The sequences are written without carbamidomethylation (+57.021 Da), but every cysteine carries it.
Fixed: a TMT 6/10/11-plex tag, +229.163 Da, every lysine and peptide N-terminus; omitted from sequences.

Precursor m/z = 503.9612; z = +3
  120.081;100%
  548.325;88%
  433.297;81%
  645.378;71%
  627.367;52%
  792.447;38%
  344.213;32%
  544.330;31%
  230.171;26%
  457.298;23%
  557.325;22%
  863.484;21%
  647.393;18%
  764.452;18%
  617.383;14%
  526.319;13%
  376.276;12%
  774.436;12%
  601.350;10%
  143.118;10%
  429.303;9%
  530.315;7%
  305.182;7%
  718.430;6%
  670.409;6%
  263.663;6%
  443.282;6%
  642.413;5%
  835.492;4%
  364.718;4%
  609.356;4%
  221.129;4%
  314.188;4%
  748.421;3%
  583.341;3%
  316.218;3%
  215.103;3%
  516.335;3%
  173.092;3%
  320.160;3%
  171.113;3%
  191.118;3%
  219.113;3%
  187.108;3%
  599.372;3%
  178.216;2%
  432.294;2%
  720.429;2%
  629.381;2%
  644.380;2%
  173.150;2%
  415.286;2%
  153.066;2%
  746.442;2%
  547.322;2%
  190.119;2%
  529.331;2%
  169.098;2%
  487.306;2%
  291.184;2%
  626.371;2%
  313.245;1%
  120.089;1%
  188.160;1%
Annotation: 376.276: y1 +K | 433.297: y2 +G | 548.325: y3 +D | 647.393: y4 +V | 718.430: y5 +A | 344.213: b1 +N | 457.298: b2 +L | 544.330: b3 +S | 645.378: b4 +T | 792.447: b5 +F | 863.484: b6 +A | 415.286: y2-H2O | 530.315: y3-H2O | 629.381: y4-H2O | 526.319: b3-H2O | 627.367: b4-H2O | 774.436: b5-H2O | 316.218: a1 | 429.303: a2 | 516.335: a3 | 617.383: a4 | 764.452: a5 | 835.492: a6 | 143.118: int AV-CO | 171.113: int AV | 187.108: int VD-CO | 191.118: int FA-CO | 215.103: int VD | 219.113: int FA | 320.160: int TFA | 120.081: imm. F | 230.171: whole tag
Call: NLSTFAVDGK
Conf.: confident, 99%
Next best: nothing close
PTMs: only the fixed ones
Explained intensity: 86%
Bonds covered: 9 of 9
Protein match: Glutamine amidotransferase-like class 1 domain-containing protein 3, mitochondrial (Gatd3, Q9D172)
Position in protein: 140-149
Taxon: Mus musculus
Observed mass: 1508.862 Da
Residues whose order the peaks leave open: none

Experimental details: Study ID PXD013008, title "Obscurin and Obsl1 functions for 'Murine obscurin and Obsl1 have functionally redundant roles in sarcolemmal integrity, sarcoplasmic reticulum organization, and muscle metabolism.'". Species: Mus musculus. The sample: run type: fraction series; material: tibialis anterior muscle. Peptides were generated by digestion with trypsin. Data were collected with HCD fragmentation on LTQ Orbitrap Elite.